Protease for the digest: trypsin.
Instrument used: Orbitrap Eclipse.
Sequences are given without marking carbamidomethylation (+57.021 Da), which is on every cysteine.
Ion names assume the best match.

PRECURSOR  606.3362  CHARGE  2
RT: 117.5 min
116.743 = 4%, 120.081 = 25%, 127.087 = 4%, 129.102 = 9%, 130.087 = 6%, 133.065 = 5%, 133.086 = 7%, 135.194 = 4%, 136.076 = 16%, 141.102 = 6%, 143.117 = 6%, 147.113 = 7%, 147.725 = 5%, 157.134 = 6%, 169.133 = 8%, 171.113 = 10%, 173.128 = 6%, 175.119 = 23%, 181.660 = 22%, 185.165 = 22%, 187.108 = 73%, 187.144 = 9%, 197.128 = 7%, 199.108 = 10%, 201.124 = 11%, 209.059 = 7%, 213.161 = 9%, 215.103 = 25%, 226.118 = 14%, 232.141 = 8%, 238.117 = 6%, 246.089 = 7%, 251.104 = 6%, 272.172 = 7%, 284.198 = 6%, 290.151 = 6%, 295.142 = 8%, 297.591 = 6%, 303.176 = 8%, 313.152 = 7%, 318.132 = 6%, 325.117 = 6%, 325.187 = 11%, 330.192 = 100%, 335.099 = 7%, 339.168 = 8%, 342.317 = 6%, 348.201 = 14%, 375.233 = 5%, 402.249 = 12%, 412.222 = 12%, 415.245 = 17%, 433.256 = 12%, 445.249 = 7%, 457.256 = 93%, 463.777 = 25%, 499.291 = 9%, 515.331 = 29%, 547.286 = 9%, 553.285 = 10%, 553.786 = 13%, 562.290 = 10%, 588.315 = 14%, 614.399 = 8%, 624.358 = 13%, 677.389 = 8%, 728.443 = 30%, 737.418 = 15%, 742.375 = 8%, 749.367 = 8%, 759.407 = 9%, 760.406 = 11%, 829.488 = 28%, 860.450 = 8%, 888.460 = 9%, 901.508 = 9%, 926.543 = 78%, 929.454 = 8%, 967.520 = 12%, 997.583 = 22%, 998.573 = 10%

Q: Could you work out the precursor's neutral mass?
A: The expression (m/z − 1.00728) × 2 evaluates to 1210.658 Da.

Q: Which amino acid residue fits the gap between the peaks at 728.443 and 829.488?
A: Spacing 101.045 -> threonine (T), residue mass 101.048.

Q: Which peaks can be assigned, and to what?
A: y1+ at 175.119, y2+ at 303.176, y3+ at 402.249, y4+ at 515.331, y5+ at 614.399, y6+ at 728.443, y7+ at 829.488, y7++ at 415.245, y8+ at 926.543, y8++ at 463.777, y9+ at 997.583, y9++ at 499.291, b2+ at 215.103, a2+ at 187.108, int(PTN-H2O) at 295.142, int(PTN) at 313.152, int(PTNV) at 412.222

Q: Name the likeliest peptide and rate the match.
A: {"DVAPTNVIVQR": "90%"}

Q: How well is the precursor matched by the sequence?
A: The calculated m/z is 606.3408, so the error is -7.5 ppm.